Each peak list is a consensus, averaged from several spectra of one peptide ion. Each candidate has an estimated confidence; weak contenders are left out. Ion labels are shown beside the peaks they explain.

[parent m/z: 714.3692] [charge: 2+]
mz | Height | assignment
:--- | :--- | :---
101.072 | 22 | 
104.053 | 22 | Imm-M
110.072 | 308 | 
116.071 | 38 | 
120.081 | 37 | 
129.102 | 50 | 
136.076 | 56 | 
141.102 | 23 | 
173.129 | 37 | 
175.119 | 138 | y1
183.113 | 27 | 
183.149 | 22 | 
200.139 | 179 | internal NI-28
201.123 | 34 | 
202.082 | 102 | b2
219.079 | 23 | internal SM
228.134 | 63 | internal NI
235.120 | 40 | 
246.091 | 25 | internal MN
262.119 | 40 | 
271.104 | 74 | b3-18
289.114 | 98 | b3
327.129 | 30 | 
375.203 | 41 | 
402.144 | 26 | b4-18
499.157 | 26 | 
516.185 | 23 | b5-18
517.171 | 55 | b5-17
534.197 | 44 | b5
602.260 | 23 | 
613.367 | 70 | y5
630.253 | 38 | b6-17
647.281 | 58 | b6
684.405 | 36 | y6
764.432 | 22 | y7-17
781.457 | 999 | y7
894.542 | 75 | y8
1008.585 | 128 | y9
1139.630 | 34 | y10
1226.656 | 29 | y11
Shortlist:
1. SNSMNIPAPLLDR (secure, 99%)
Modified residues: none | Elemental formula: C60H102N18O20S | Theoretical neutral mass: 1426.7238 Da | Share of listed intensity explained: 73% | Backbone bonds with an ion: 8 of 12 | Protein match: Lon protease (lon, P0A9M0) | Location: 472-484 | Order not fixed by the main ion series: S1-N2, P9-D12

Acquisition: In terms of species, the sample is from Escherichia coli. Spectra were acquired by HCD fragmentation.